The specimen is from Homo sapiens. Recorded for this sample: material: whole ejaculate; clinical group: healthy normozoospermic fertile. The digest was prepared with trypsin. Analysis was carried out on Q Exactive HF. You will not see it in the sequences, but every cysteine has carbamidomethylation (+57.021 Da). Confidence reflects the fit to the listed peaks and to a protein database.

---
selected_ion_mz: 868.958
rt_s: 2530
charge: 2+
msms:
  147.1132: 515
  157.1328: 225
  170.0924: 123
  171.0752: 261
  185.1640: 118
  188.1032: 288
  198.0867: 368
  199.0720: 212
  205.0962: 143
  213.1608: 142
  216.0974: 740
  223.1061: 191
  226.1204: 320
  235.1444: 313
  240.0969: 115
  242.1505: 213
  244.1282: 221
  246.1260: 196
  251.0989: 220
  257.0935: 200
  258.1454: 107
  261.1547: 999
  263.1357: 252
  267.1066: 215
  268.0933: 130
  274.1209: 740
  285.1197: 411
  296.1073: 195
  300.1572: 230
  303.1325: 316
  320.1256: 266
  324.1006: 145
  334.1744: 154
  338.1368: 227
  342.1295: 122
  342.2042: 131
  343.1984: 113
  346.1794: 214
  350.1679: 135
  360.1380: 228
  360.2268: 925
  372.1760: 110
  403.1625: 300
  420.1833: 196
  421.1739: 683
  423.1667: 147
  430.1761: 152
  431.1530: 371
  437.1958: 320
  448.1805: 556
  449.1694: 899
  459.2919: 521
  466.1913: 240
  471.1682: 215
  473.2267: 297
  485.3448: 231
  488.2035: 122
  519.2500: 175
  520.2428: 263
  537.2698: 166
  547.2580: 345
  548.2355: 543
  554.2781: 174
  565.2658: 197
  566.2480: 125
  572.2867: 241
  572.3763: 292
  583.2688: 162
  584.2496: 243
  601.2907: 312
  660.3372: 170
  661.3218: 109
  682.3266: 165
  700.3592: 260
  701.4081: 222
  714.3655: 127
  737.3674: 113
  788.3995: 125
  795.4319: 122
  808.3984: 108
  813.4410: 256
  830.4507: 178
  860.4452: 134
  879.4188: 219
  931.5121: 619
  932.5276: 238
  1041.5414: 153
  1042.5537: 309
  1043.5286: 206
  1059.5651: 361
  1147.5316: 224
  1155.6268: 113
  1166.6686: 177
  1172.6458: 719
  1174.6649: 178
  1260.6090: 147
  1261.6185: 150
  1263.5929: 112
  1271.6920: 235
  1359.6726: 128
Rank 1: QSSYVLQTEELVVNK (prob. 99%)
Modifications: none
Theoretical neutral mass: 1735.8992 Da
Explained intensity: 57%
Bond coverage: 13 of 14
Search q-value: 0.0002
Observed mass: 1735.901 Da
Residues whose order the peaks leave open: Q1-S2
Peak labels:
261.1547,y2
360.2268,y3
449.1694,b4-NH3
216.0974,b2
1172.6458,y10
931.5121,y8
448.1805,b4-H2O
548.2355,b5-NH3
459.2919,y4
147.1132,y1
285.1197,b3-H2O
198.0867,b2-H2O
1059.5651,y9
547.2580,b5-H2O
303.1325,b3
1042.5537,y9-NH3
473.2267,internal TEEL
572.3763,y5
188.1032,a2
320.1256,internal SSY-H2O
813.4410,y7-NH3
466.1913,b4
360.1380,internal TEE
338.1368,internal SSY
1147.5316,b10-H2O
701.4081,y6
244.1282,y2-NH3
242.1505,internal LQ
199.0720,b2-NH3
565.2658,b5
830.4507,y7
660.3372,b6-H2O
537.2698,a5
1041.5414,y9-H2O
1261.6185,b11-NH3
1260.6090,b11-H2O
213.1608,internal VL
350.1679,internal SYV
860.4452,prec-NH3++
342.2042,internal ELV
1359.6726,b12-H2O
788.3995,b7-H2O
342.1295,internal TEE-H2O
185.1640,internal VL-CO
1155.6268,y10-NH3
343.1984,y3-NH3
372.1760,internal EEL
661.3218,b6-NH3